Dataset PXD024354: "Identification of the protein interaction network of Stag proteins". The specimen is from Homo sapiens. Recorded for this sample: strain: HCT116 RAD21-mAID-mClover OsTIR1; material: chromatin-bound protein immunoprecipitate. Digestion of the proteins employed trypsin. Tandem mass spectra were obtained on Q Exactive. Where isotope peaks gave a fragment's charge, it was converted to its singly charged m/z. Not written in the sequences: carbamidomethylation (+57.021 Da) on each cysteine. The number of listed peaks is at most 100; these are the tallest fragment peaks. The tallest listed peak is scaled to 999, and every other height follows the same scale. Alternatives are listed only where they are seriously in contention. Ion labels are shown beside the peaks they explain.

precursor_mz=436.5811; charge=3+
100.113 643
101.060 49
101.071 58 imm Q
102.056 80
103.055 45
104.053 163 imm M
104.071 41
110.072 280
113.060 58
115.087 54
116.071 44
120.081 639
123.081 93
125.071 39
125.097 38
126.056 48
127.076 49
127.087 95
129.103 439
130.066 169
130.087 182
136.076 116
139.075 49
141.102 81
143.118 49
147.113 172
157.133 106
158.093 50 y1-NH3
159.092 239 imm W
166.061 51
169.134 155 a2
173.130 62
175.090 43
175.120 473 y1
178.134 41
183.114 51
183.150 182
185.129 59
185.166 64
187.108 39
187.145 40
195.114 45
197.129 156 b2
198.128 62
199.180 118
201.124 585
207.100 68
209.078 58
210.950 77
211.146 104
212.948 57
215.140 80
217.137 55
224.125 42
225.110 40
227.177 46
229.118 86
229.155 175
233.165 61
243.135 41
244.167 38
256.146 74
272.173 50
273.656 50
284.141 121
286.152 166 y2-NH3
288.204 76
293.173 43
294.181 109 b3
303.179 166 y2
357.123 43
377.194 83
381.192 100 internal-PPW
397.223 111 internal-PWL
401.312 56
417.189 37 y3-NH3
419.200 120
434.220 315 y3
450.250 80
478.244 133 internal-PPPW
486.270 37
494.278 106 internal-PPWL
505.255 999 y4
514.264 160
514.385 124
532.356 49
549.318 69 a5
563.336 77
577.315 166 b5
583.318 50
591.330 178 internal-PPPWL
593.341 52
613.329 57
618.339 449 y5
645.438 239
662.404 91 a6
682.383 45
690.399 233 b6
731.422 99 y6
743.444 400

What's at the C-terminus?
R = arginine.

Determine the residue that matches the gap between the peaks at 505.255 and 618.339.
The residue mass of leucine or isoleucine (L/I) is 113.084, which matches the gap of 113.084.

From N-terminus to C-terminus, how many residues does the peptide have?
Number of residues: 11.

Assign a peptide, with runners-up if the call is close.
1. VPPPWLIAMQR, 0.99

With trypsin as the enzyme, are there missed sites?
No.

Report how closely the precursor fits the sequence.
We calculate m/z 436.5813, so the error is -0.4 ppm.

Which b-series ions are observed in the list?
b2, b3, b5 and b6.

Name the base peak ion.
m/z 505.255 = y4; the last 4 residues (AMQR), charge 1+.